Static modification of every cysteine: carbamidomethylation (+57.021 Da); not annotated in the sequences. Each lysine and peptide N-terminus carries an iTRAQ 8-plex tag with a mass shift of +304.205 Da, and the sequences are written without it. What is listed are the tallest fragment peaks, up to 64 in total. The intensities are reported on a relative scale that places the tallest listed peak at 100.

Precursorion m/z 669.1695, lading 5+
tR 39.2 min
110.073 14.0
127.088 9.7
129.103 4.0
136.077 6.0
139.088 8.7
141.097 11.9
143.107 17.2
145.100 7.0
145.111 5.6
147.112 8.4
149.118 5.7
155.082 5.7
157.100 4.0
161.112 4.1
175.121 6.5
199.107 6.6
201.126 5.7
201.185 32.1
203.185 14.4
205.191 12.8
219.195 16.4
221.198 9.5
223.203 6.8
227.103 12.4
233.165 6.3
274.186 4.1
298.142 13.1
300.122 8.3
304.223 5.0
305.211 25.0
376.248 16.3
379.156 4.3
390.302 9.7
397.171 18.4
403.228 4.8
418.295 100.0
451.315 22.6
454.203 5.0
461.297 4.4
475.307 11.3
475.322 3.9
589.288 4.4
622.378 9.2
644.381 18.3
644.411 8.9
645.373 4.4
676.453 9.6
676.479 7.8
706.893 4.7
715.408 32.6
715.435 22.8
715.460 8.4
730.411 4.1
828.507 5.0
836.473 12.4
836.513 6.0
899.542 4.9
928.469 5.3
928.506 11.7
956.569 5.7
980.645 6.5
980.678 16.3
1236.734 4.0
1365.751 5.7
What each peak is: {"451.315": "y(1) +K", "980.678": "y(3) +PK", "706.893": "y(7)^2", "418.295": "b(1) +I", "644.381": "b(3) +PE", "715.435": "b(4) +A", "828.507": "b(5) +L", "899.542": "b(6) +A", "956.569": "b(7) +G", "390.302": "a(1)", "397.171": "internal-PPSD", "305.211": "intact tag"}
Shortlist:
- IPEALAGPPSDFGLFLSDDDPKK - 90%
Modifications: only the fixed ones
Molecular formula: C132[13C]21H241N34[15N]3O45
Cleavages seen: 9 of 22
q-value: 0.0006
Taxon: Felis catus
Precursor neutral mass: 3340.811 Da

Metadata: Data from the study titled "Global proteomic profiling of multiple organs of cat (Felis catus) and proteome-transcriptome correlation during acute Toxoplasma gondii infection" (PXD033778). The sample was obtained from Felis catus. The sample: time: 7 days post-infection. The peptides result from digestion with trypsin. Mass spectrometer used: TripleTOF 5600.